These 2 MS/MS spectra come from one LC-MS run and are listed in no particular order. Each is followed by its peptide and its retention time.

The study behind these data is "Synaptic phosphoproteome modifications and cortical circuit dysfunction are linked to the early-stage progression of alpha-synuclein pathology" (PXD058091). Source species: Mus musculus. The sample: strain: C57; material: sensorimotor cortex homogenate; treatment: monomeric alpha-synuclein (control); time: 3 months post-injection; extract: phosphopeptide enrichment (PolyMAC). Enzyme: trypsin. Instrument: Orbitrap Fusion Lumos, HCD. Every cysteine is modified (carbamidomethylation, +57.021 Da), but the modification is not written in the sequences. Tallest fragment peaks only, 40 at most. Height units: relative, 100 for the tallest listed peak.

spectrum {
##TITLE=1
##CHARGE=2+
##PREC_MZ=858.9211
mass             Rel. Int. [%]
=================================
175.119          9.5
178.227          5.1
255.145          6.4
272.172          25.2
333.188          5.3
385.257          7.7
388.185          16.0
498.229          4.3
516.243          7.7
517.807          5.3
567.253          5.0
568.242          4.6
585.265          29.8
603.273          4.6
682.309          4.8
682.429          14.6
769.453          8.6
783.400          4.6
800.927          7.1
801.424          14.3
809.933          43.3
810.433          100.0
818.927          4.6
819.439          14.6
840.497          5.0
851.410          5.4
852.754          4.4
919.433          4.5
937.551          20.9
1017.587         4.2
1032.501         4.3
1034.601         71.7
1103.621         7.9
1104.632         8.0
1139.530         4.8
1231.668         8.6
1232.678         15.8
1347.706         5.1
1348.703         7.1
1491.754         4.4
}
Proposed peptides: {"KGSDGAS(+79.97)PPASPSIIPR": "99%"}
Peak assignments: 175.119 is y1, 255.145 is b3-H2O, 272.172 is y2, 385.257 is y3, 388.185 is b4, 498.229 is b6-H2O, 516.243 is b6, 517.807 is y10++, 585.265 is b7-H3PO4, 682.429 is y6, 769.453 is y7, 809.933 is precursor-H3PO4++, 840.497 is y8, 937.551 is y9, 1017.587 is y10-NH3, 1034.601 is y10, 1103.621 is y11-H3PO4, 1104.632 is y11-H3PO4 isotope, 1347.706 is b15-H3PO4, 1348.703 is b15-H3PO4 isotope
RT (min): 43.5

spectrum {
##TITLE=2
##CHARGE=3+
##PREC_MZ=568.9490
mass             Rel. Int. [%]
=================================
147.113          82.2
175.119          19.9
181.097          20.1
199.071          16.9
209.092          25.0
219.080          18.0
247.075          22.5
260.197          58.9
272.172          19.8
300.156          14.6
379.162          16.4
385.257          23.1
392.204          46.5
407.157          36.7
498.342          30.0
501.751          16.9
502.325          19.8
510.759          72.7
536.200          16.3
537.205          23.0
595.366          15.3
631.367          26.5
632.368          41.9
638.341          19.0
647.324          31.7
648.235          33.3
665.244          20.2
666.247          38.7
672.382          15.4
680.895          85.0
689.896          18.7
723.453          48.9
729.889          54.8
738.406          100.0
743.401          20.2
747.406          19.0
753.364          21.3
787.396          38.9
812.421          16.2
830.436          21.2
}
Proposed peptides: {"MDGNLRQS(+79.97)PQLLPR": "99%"}
Peak assignments: 175.119 is y1, 219.080 is a2, 247.075 is b2, 272.172 is y2, 385.257 is y3, 498.342 is y4, 595.366 is y10-H3PO4++, 680.895 is y12-H3PO4++, 723.453 is y6, 729.889 is y12++, 738.406 is y13-H3PO4++, 787.396 is y13++
RT (min): 46.8